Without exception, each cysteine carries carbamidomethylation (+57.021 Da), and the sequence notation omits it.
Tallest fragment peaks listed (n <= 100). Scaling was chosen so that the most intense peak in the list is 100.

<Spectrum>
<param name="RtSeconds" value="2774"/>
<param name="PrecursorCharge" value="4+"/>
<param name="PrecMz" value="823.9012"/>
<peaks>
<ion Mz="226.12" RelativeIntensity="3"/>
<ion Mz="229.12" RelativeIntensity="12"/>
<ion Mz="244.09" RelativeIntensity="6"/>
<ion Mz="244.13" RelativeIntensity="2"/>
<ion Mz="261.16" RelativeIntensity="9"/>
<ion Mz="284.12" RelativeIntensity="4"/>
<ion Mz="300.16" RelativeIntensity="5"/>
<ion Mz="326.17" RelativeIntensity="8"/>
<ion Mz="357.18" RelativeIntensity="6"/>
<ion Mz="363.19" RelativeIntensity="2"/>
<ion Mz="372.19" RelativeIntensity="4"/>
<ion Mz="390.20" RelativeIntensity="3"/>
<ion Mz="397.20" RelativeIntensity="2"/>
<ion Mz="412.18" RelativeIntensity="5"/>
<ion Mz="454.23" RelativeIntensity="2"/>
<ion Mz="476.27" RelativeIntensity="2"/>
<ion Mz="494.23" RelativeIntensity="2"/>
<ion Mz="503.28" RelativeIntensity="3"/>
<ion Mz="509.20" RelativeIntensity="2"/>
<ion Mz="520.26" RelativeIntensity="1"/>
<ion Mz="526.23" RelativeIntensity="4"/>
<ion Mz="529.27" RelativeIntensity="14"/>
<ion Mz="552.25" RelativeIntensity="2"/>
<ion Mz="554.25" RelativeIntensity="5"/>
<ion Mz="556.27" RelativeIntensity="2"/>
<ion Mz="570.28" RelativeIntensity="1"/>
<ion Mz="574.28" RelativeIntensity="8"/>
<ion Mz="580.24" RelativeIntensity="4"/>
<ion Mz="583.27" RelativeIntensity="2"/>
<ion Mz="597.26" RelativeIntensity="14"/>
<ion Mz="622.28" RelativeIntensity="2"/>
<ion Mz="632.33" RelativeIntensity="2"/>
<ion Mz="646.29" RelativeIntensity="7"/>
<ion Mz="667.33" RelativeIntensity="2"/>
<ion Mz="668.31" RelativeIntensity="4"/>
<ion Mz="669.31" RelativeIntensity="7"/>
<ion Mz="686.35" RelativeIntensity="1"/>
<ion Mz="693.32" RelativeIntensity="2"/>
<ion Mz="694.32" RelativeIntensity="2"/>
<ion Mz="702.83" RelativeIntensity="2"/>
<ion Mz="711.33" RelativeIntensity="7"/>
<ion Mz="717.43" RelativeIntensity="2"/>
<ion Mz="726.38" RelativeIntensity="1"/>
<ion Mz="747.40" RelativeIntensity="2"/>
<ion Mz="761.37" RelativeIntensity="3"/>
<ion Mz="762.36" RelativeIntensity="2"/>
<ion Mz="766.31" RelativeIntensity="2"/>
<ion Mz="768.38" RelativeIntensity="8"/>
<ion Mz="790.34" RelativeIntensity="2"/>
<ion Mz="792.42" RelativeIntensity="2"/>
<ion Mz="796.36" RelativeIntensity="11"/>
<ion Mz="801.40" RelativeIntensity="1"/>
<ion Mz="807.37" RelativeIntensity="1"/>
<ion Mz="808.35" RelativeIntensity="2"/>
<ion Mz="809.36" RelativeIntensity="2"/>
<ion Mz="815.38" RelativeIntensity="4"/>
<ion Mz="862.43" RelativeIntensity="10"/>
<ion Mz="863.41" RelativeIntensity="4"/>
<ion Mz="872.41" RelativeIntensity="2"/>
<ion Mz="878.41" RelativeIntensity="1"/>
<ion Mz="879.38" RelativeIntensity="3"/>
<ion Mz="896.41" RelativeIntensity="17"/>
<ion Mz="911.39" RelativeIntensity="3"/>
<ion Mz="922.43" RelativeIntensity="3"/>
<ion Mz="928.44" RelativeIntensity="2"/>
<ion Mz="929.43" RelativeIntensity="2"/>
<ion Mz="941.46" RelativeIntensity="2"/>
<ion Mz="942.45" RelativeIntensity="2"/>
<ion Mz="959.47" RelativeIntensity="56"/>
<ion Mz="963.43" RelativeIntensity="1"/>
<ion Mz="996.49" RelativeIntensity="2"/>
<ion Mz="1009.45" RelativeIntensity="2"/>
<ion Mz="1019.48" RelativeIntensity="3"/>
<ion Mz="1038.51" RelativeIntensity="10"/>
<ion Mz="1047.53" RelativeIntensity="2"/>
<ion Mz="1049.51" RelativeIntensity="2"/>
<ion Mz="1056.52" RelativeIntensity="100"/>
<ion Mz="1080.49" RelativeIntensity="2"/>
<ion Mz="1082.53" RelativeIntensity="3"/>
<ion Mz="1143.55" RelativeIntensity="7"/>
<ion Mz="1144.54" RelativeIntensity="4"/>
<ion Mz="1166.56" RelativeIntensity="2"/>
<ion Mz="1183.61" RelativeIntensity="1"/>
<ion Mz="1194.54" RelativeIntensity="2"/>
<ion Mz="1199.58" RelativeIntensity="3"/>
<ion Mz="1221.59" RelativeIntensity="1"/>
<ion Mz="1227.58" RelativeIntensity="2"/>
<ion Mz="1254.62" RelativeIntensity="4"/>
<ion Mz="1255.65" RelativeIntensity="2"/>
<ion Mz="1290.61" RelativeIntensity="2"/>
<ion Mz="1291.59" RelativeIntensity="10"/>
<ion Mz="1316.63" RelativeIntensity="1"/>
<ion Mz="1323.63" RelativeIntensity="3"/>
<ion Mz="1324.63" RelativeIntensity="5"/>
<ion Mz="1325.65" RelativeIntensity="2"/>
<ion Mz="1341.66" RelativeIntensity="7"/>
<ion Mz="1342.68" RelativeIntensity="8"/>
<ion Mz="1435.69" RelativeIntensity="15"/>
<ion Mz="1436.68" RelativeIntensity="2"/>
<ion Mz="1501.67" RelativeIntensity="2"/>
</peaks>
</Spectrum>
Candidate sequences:
- IDAPDAQNAPLDQSQVKGETASPPTEEIENK: firm, 99%
Elemental formula: C138H222N38O55
Precursor mass error: +0.4 ppm
Intensity explained: 61%
Bond coverage: 16 of 30
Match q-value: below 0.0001
Protein match: Uncharacterized protein (SMACR_07182, A0A8S8ZNW8)
Location: 27-57
Protein's organism: Sordaria macrospora
Stretches of unproven order: I1-D2, P4-A6, N8-A9, P10-D12, Q13-S14, Q15-A21, N30-K31
Peak identities:
261.16  y_2
390.20  y_3
503.28  y_4
632.33  y_5
761.37  y_6
862.43  y_7
959.47  y_8
1056.52  y_9
1143.55  y_10
229.12  b_2
300.16  b_3
583.27  b_6
711.33  b_7
896.41  b_9
1221.59  b_12
1436.68  b_14
244.13  y_2-NH3
372.19  y_3-H2O
941.46  y_8-H2O
942.45  y_8-NH3
1038.51  y_9-H2O
520.26  y_9-NH3++
494.23  b_5-H2O
693.32  b_7-H2O
694.32  b_7-NH3
807.37  b_8-H2O
808.35  b_8-NH3
878.41  b_9-H2O
879.38  b_9-NH3
244.09  internal-DQ
284.12  internal-DAP
326.17  internal-PLD
357.18  internal-LDQ
412.18  internal-PDAQ
454.23  internal-PLDQ
526.23  internal-PDAQN
554.25  internal-PPTEE
570.28  internal-PTEEI
597.26  internal-PDAQNA
667.33  internal-PPTEEI

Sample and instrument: Organism(s): Sordaria macrospora. Sample details: strain: R19027 (wild type); genotype: wild type; genome: PRJNA391581; material: mycelium; time: 7 days; medium: BMM liquid medium; method: trypsin digestion, pH 8. Protein digestion was performed with trypsin.